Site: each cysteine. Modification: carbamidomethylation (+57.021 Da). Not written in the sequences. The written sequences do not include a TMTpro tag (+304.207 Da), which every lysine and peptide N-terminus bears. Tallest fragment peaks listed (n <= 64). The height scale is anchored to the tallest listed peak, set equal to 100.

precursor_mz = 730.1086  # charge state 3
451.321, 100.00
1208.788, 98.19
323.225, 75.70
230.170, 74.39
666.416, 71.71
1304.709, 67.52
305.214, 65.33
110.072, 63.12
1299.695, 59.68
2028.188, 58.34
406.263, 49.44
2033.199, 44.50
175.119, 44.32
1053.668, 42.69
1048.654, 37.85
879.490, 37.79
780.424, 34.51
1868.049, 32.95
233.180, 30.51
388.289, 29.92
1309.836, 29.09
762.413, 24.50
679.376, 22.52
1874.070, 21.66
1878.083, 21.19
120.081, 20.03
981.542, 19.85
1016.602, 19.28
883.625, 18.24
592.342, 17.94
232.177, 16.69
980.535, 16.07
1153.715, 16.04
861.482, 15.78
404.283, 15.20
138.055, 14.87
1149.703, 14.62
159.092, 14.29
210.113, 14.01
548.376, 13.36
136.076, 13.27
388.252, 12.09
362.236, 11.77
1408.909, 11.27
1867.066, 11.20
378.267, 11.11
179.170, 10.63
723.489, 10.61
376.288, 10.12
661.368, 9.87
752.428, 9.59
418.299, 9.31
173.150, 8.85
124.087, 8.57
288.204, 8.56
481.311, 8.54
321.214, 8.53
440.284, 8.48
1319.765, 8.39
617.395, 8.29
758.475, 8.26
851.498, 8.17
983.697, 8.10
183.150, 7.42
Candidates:
1. TWSTVTPEVKK (confidence 0.99)
PTMs: only the fixed ones
Formula: C82[13C]21H169N17[15N]6O27
Calculated mass: 2187.3085 Da
Error: -2.1 ppm
Explained intensity: 36%
Backbone bonds with an ion: 8 of 10
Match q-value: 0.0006
Order not fixed by the main ion series: P7-V9
Assigned peaks:
  159.092 W immonium
  305.214 whole tag
  378.267 a1
  406.263 b1
  451.321 y1
  592.342 b2
  661.368 b3-H2O
  679.376 b3
  752.428 a4
  758.475 PEVK internal
  762.413 b4-H2O
  780.424 b4
  851.498 a5
  861.482 b5-H2O
  879.490 b5
  883.625 y2
  980.535 b6
  981.542 b6 13C
  1208.788 y5
  1309.836 y6
  1408.909 y7

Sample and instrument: Material from Homo sapiens was analysed. Digestion protease: trypsin. The peptides were measured on Q Exactive HF-X. The peak lists were processed by MaxQuant, which moves fragments of known charge to their 1+ m/z.